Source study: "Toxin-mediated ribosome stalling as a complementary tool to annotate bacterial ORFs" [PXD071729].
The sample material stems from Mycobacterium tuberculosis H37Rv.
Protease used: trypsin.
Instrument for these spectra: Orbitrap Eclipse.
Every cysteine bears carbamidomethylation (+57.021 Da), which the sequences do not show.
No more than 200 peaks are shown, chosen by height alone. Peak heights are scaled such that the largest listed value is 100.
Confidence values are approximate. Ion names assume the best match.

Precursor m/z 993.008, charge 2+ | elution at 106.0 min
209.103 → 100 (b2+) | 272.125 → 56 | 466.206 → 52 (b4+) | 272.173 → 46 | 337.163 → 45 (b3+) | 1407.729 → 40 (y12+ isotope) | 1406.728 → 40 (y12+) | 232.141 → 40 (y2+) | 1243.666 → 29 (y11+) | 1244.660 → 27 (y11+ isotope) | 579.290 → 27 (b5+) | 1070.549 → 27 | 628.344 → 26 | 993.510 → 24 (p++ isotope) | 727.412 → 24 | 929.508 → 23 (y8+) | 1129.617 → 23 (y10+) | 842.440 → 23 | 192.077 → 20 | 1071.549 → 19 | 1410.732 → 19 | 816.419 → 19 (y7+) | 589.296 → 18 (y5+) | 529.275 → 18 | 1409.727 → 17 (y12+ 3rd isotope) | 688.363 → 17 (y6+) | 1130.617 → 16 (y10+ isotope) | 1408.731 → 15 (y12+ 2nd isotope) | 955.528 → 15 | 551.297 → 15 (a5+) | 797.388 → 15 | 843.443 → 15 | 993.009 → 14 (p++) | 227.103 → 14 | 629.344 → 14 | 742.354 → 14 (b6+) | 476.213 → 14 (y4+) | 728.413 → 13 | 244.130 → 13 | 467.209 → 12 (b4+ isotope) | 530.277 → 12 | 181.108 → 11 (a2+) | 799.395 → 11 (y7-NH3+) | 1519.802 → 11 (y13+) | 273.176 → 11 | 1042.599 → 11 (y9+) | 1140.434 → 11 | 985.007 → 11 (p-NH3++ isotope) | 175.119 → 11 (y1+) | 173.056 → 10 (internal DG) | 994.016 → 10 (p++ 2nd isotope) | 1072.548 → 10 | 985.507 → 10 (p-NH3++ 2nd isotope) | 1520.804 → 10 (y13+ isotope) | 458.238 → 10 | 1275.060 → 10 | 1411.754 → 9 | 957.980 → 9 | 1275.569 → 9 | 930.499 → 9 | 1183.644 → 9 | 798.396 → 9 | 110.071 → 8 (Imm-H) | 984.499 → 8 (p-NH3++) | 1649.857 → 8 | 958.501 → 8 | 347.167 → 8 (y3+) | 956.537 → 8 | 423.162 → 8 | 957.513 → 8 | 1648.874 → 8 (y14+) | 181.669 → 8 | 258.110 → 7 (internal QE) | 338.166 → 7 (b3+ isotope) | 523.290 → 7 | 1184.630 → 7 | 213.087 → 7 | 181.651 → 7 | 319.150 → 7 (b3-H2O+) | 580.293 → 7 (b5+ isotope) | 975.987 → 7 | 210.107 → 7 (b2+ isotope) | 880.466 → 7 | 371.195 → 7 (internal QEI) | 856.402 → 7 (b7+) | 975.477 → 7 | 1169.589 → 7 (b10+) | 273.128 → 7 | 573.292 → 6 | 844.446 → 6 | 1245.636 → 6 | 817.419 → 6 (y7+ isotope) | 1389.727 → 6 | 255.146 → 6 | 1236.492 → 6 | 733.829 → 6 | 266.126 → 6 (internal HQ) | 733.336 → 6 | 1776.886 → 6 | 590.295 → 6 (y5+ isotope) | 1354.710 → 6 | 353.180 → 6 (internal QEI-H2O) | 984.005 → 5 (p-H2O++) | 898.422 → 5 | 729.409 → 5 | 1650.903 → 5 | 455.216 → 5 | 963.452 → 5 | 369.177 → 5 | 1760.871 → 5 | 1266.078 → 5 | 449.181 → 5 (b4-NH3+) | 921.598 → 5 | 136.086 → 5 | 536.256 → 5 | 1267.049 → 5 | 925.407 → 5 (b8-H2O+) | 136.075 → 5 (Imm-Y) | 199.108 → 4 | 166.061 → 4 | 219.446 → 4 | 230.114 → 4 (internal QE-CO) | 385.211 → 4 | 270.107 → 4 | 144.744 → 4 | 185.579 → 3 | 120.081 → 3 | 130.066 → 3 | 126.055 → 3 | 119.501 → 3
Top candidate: AHQEIYNSLLQVLEDGR (99%)
Modified residues: none
Elemental formula: C86H137N25O29
Theoretical neutral mass: 1984.0014 Da
Protein: ATP-dependent Clp protease ATP-binding subunit ClpC1 (clpC1, P9WPC9)
Position in protein: 630-646
Protein's organism: Mycobacterium tuberculosis